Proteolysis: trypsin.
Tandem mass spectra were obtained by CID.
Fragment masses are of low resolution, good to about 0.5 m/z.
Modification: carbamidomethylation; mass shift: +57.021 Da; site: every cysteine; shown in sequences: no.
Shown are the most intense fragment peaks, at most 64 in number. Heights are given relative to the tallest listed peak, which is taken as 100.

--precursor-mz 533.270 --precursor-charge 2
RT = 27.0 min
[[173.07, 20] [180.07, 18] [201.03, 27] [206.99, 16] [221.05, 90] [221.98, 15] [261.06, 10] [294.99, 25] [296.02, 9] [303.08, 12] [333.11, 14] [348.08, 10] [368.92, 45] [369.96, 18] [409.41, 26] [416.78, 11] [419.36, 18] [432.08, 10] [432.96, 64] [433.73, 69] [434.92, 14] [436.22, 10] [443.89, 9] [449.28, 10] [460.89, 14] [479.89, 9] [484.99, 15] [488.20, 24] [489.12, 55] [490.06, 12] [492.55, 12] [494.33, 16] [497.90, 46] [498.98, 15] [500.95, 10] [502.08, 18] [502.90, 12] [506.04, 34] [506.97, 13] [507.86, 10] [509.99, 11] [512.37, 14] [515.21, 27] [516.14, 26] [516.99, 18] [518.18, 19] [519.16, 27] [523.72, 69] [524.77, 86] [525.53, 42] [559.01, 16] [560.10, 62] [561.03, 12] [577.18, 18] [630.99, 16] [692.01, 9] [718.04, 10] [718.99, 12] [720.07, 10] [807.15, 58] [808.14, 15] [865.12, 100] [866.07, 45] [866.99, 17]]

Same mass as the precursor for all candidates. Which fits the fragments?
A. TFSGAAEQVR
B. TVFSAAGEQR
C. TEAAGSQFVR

B (TVFSAAGEQR). Matched b and y ions per candidate: 1 for A, 13 for B and 1 for C.

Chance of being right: 99%
Fragment assignments:
303.08 → y2
432.08 → y3
489.12 → y4
560.10 → y5
865.12 → y8
432.96 → y8++
201.03 → b2
348.08 → b3
506.04 → b5
577.18 → b6
488.20 → b5-H2O
173.07 → a2
490.06 → y4 M+1
506.97 → b5 M+1
561.03 → y5 M+1
866.07 → y8 M+1